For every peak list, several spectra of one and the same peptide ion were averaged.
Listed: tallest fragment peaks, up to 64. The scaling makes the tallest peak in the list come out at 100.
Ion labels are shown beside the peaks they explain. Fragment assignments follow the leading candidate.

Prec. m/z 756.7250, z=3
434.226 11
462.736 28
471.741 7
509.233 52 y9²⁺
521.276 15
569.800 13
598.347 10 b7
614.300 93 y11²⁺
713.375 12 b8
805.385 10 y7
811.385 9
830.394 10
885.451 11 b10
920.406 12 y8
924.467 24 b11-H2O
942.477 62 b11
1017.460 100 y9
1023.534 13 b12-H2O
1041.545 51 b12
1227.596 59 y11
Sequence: LVGGSALDATGVPLPDETLDEAK
Conf.: 90%
Backbone bonds with an ion: 8 of 22; Order taken from the database: L1-L7, A9-T10, P13-L14, E17-K23

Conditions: The origin of the sample is Zea mays. Fragmentation was carried out by CID.